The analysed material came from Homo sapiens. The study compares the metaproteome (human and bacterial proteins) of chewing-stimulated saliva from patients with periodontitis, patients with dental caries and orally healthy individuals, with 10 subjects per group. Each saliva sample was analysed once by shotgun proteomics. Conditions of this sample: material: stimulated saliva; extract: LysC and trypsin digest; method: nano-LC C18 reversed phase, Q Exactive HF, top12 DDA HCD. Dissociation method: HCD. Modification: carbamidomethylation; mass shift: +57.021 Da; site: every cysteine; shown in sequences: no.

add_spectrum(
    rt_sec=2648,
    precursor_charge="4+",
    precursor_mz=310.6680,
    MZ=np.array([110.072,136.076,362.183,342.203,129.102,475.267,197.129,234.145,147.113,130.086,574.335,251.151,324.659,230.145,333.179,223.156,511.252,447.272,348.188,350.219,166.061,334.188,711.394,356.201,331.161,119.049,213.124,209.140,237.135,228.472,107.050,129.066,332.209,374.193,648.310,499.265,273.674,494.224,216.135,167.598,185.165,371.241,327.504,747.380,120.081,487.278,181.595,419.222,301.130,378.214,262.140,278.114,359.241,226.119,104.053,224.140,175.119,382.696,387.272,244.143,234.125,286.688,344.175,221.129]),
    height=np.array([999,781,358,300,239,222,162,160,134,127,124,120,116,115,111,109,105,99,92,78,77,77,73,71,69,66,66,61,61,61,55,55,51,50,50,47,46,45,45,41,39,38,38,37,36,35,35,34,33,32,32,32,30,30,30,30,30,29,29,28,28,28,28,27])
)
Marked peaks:
147.113  y1
234.145  y2
348.188  y3
511.252  y4
648.310  y5
324.659  y5^2
747.380  y6
374.193  y6^2
499.265  y8^2
333.179  y8^3
129.102  y1-H2O
130.086  y1-NH3
216.135  y2-H2O
331.161  y3-NH3
494.224  y4-NH3
362.183  b3-H2O
181.595  b3-H2O^2
475.267  b4-H2O
574.335  b5-H2O
711.394  b6-H2O
356.201  b6-H2O^2
209.140  int. VH-CO
223.156  int. IH-CO
237.135  int. VH
251.151  int. IH
278.114  int. YN
301.130  int. HY
350.219  int. HIV
487.278  int. HIVH
110.072  imm. H
136.076  imm. Y
Putative peptide: EIHIVHYNSK, secure, 99%
Modified residues: none
Mass error: +1.7 ppm
Share of listed intensity explained: 71%
Backbone bonds with an ion: 7 of 9
Protein match: Carbonic anhydrase 6 (CA6, P23280)
Location: 136-145
Order not fixed by the main ion series: E1-I2, H3-I4